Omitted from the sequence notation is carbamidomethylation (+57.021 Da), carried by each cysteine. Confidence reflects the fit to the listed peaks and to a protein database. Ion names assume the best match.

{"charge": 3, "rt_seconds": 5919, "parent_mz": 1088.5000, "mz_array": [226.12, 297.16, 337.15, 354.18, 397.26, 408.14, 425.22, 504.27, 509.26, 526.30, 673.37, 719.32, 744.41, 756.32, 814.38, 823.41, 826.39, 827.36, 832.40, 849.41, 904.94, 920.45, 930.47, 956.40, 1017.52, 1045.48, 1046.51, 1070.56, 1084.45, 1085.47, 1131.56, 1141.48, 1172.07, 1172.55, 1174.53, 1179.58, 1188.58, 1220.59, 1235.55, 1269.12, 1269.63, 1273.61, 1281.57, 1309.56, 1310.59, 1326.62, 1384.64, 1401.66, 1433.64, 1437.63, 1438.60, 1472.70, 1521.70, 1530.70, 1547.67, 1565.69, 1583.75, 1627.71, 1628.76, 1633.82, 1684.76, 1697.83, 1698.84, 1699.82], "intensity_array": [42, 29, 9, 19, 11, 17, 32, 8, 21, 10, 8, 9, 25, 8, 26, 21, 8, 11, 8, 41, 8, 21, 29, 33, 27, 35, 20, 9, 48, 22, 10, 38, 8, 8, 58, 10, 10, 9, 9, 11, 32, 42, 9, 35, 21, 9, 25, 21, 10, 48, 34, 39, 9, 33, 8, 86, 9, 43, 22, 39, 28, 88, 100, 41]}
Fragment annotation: y_3 +HIK at 397.26, y_4 +E at 526.30, y_5 +F at 673.37, y_6 +A at 744.41, y_8 +AD at 930.47, y_9 +D at 1045.48, y_10 +E at 1174.53, y_11 +V at 1273.61, y_12 +Q at 1401.66, y_13 +A at 1472.70, y_15 +PQ at 1697.83, y_15^2 at 849.41, b_7 at 756.32, b_8 +A at 827.36, b_9 +E at 956.40, b_10 +Q at 1084.45, b_11 +G at 1141.48, b_13 +PA at 1309.56, b_14 +Q at 1437.63, b_14^2 at 719.32, b_15 +Q at 1565.69, b_27^2 at 1433.64, y_4-17 at 509.26, y_12-17 at 1384.64, y_14-17 at 1583.75, y_16-17^2 at 904.94, b_15-18 at 1547.67, a_13 at 1281.57, internal QP at 226.12, internal PAQ at 297.16, internal QQP at 354.18, internal PAQQ at 425.22, y_15 iso1 at 1698.84
Top candidate: TVDTDSHAEQGPAQQPQAQVEDADAFEHIK via the M+1 peak
P(correct): 0.90
Modified residues: none | Calculated mass: 3261.4810 Da | Explained intensity: 64% | Bond coverage: 18 of 29 | Organism: Homo sapiens | Neutral mass: 3262.478 Da (M+1 peak)

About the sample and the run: Organism of origin: Homo sapiens. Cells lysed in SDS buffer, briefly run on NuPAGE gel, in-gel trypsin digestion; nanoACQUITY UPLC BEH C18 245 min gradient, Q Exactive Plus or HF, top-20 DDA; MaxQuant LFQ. Recorded for this sample: strain: OVISE; material: cultured cells; genotype: ARID1A mutant with tet-inducible wild-type ARID1A; treatment: vehicle (DMSO); time: 96 h; medium: RPMI 1640 with 10% fetal calf serum. Protein digestion was performed with trypsin. Precursor fragmentation: HCD.